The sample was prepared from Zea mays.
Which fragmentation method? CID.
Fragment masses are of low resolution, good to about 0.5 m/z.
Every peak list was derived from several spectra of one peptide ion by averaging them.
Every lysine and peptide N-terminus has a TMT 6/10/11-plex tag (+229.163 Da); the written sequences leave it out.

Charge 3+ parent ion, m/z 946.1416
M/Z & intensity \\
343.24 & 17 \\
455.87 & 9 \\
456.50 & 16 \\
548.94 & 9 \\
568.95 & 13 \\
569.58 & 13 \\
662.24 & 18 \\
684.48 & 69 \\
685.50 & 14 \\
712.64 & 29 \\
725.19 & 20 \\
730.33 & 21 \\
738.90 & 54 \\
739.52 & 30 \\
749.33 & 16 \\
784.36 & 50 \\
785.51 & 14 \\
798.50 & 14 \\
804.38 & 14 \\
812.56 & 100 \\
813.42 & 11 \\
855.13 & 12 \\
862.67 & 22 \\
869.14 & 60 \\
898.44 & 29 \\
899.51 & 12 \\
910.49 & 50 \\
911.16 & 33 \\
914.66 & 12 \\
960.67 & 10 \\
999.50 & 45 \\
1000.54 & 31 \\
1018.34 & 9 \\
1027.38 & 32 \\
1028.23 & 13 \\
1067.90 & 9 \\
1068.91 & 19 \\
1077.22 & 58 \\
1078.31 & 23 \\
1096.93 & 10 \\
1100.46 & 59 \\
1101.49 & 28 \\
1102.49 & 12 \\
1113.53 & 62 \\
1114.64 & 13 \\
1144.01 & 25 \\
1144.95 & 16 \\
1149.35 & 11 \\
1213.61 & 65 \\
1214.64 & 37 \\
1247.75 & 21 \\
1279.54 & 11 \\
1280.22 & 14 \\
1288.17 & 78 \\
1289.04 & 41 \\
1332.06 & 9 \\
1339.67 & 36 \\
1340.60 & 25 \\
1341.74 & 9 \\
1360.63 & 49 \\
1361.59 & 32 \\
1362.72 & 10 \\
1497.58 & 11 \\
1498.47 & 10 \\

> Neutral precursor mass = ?
2835.403 Da = 3 × (m/z − 1.00728).

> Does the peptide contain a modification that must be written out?
Negative.

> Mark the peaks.
y6: 784.36
y7 +N: 898.44
y9 +TT: 1100.46
y10 +L: 1213.61
y11 +F: 1360.63
y12 +H: 1497.58
y12++: 749.33
y14++ +PE: 862.67
y18++: 1077.22
y21++ +IID: 1247.75
b1 +I: 343.24
b4 +IID: 684.48
b8: 1113.53
b10 +PE: 1339.67
b11++ +H: 738.90
b12++ +F: 812.56
b13++ +L: 869.14
b16++ +TTN: 1027.38
b18++ +PF: 1149.35
b20++ +YD: 1288.17
b21++ +S: 1332.06
b11-NH3++ or b11-H2O++: 730.33
b14-H2O++ or y15-H2O++: 910.49
y8 or b7: 999.50
b4 iso1: 685.50
y6 iso1: 785.51
y7 iso1: 899.51
y9 iso1: 1101.49
b8 iso1: 1114.64
y10 iso1: 1214.64
b10 iso1: 1340.60
y11 iso1: 1361.59
y12 iso1: 1498.47

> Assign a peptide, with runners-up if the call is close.
IIIDSNNNPEHFLTTNPFYDSR
Match confidence: very strong

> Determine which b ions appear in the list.
b1, b4, b8, b10, b11, b12, b13, b16, b18, b20 and b21.

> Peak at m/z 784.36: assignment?
The peak at m/z 784.36 is y6: the last 6 residues (PFYDSR), charge 1+.

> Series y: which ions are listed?
y6, y7, y9, y10, y11, y12, y14, y18 and y21.